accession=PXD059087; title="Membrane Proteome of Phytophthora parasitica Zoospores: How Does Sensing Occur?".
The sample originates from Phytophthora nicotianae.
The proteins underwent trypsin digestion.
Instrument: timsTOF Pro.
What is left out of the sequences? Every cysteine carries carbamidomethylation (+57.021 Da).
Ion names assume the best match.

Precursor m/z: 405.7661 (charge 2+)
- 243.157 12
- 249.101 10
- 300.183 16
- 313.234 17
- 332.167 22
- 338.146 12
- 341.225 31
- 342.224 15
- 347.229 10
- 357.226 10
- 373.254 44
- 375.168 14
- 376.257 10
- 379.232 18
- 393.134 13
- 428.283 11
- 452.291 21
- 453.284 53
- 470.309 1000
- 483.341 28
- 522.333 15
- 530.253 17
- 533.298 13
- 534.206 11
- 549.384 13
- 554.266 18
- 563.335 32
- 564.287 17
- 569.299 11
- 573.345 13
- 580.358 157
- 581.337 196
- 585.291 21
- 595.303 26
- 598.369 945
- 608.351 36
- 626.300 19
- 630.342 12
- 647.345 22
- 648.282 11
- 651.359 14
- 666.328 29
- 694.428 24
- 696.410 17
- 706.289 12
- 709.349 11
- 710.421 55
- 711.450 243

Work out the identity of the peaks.
ion	m/z
y3	373.25
y4	470.31
y5	598.37
y6	711.45
b3	341.23
y4-NH3	453.28
y5-NH3	581.34
y6-NH3	694.43

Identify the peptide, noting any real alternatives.
  VLQPVVR, probability 98%